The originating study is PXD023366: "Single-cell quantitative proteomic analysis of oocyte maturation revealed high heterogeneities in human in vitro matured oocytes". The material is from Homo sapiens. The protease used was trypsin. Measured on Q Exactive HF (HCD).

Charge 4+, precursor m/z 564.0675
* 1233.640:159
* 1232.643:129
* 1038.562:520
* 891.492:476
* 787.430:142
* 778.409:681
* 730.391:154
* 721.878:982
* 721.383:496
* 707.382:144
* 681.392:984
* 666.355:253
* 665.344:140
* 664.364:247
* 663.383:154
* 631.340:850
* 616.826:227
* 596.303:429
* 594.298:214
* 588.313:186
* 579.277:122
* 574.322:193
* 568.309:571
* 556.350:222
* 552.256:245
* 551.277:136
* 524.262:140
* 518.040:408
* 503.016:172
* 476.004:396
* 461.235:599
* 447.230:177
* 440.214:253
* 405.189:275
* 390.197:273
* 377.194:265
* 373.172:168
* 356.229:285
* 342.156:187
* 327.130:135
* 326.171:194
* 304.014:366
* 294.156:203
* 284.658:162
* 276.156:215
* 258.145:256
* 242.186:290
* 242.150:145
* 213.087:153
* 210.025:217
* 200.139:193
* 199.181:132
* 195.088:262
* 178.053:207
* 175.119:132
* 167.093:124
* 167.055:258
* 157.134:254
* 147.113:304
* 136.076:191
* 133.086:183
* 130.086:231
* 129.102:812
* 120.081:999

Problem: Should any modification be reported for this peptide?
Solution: None to report.

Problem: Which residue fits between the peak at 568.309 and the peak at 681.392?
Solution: The distance between the peaks is 113.083, which fits the residue mass of leucine or isoleucine (L/I), 113.084.

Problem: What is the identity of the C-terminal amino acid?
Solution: Lysine, symbol K.

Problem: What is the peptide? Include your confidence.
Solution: LKNPDLIQVGHFLFGLANEK [0.99]

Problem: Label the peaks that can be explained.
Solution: 120.081 F immonium, 129.102 y1-H2O, 130.086 y1-NH3, 147.113 y1, 167.093 int(GH-CO), 195.088 int(GH), 213.087 int(PD), 242.150 int(IQ), 242.186 b2, 258.145 y2-H2O, 276.156 y2, 284.658 b5²⁺, 294.156 int(VGH), 326.171 int(PDL), 327.130 int(NPD), 342.156 int(GHF), 356.229 b3, 373.172 y3-NH3, 390.197 y3, 440.214 int(NPDL), 461.235 y4, 551.277 b5-NH3, 568.309 b5, 574.322 y5, 588.313 y10²⁺, 616.826 y11²⁺, 631.340 y6, 663.383 b6-H2O, 664.364 b6-NH3, 666.355 y12²⁺, 681.392 b6, 721.383 y13-H2O²⁺, 721.878 y13-NH3²⁺, 730.391 y13²⁺, 778.409 y7, 891.492 y8, 1038.562 y9, 1232.643 y11, 1233.640 y11 M+1

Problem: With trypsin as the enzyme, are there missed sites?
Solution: 1 (after K2).

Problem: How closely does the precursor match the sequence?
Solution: The m/z calculates to 564.0652, so the error is +4.1 ppm.